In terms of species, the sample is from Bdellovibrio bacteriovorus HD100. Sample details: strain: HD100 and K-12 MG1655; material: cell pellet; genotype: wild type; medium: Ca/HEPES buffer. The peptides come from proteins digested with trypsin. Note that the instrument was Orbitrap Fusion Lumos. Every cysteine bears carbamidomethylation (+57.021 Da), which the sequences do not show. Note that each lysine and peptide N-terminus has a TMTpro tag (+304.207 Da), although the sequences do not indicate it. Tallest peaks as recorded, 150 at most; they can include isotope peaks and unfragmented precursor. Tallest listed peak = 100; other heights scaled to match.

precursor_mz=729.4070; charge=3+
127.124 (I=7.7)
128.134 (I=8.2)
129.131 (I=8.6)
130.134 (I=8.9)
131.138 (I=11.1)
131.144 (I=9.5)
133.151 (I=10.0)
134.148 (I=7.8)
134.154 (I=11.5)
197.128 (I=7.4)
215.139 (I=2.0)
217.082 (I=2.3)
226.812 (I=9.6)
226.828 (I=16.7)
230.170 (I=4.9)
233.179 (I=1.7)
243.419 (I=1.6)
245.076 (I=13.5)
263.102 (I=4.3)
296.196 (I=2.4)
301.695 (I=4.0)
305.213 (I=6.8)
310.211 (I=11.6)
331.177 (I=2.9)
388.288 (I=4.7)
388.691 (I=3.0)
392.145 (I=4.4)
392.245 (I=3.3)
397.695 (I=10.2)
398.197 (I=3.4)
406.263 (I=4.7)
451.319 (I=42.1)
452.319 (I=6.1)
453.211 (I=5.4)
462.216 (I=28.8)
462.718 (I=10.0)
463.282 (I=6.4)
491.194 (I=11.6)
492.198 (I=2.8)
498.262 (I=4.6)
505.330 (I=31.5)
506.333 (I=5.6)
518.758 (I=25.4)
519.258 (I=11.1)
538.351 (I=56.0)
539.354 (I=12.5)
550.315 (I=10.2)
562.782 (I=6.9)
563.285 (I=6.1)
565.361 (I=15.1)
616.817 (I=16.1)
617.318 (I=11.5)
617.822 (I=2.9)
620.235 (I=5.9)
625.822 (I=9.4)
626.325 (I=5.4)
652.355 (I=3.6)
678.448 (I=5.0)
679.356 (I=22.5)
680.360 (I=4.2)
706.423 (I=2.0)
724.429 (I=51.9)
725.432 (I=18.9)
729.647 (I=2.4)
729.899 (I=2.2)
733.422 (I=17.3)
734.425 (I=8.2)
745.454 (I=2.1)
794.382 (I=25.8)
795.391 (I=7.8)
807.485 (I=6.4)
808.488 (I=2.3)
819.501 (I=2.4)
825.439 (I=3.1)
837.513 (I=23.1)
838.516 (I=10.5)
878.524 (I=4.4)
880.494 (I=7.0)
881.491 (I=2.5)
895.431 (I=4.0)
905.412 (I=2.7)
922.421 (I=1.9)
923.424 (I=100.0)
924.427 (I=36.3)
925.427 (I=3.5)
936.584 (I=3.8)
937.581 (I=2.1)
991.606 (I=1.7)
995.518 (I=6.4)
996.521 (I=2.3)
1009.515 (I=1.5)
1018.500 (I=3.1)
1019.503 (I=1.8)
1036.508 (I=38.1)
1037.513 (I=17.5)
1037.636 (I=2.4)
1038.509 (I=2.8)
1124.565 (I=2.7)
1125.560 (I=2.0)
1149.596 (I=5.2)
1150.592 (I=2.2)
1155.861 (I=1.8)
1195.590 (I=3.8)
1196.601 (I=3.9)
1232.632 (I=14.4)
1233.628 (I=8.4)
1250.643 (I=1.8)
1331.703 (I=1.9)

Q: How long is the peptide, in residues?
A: 14 residues long.

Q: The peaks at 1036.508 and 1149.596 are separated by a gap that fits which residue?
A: A difference of 113.088 is observed; it matches leucine or isoleucine (L/I), residue mass 113.084.

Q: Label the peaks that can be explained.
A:
451.319,y1
538.351,y2
724.429,y3
837.513,y4
936.584,y5
1037.636,y6
392.245,b1
463.282,b2
550.315,b3
679.356,b4
794.382,b5
923.424,b6
1036.508,b7
1149.596,b8
1250.643,b9
706.423,y3-18
819.501,y4-18
905.412,b6-18
1018.500,b7-18
1232.632,b9-18
1331.703,b10-18
895.431,a6
197.128,int LT-18
215.139,int LT
217.082,int SE
245.076,int ED
305.213,tag ion
127.124,reporter ion
128.134,reporter ion
129.131,reporter ion
130.134,reporter ion
131.138,reporter ion
131.144,reporter ion
133.151,reporter ion
134.148,reporter ion
134.154,reporter ion
452.319,y1 isotope
539.354,y2 isotope
680.360,b4 isotope
725.432,y3 isotope
795.391,b5 isotope
838.516,y4 isotope
924.427,b6 isotope
925.427,b6 2nd isotope
937.581,y5 isotope
1019.503,b7-18 isotope
1037.513,b7 isotope
1038.509,b7 2nd isotope
1150.592,b8 isotope
1233.628,b9-18 isotope

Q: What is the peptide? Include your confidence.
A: {"SASEDELLTVIWSK": 0.90}

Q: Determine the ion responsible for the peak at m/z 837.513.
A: The ion observed at m/z 837.513 is y4. It represents the last 4 residues (IWSK), charge 1+.

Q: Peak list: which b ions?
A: b1, b2, b3, b4, b5, b6, b7, b8 and b9.

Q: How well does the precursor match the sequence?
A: The expected m/z is 729.4115, making the error -6.2 ppm.

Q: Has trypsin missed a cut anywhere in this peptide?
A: None were missed.